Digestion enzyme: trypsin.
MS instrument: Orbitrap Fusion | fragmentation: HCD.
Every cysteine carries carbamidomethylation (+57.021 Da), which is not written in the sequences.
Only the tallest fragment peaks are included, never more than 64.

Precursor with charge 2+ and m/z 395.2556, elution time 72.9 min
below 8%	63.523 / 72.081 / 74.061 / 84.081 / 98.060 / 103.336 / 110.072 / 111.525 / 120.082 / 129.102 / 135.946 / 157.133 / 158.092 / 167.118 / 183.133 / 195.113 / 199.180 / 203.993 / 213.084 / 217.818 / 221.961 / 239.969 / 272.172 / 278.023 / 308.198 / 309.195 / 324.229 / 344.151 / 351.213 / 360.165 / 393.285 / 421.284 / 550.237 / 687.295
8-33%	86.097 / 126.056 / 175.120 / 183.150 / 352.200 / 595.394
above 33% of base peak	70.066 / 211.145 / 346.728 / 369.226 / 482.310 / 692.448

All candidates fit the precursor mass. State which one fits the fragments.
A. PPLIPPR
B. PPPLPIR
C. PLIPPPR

PPLIPPR, candidate A.

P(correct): 98%
Fragment annotation:
  70.066 immonium P
  86.097 immonium L/I
  158.092 y1-NH3
  167.118 a2
  175.120 y1
  183.150 int PL-CO
  195.113 b2
  211.145 int PL
  272.172 y2
  308.198 b3
  324.229 int PLI
  346.728 y6++
  351.213 y3-H2O
  352.200 y3-NH3
  369.226 y3
  393.285 a4
  421.284 b4
  482.310 y4
  595.394 y5
  692.448 y6